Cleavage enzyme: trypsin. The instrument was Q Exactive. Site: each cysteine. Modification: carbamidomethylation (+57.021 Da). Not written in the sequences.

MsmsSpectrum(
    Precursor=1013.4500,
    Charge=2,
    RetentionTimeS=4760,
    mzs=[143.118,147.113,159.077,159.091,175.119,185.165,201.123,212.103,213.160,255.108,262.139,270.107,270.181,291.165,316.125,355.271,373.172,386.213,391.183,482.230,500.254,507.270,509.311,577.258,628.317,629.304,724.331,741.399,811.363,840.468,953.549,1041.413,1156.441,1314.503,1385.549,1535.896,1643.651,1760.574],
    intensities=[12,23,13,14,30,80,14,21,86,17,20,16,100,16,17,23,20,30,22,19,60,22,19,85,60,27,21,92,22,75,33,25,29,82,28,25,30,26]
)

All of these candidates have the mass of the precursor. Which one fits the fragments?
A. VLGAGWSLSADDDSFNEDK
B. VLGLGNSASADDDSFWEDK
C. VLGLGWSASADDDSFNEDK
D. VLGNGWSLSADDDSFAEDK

Candidate B.

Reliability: 90%
Ions assigned: 147.113 y1; 262.139 y2; 391.183 y3; 577.258 y4; 724.331 y5; 811.363 y6; 1041.413 y8; 1156.441 y9; 1314.503 y11; 1385.549 y12; 1643.651 y15; 213.160 b2; 270.181 b3; 373.172 y3-H2O; 185.165 a2; 159.077 internal-SA; 159.091 imm W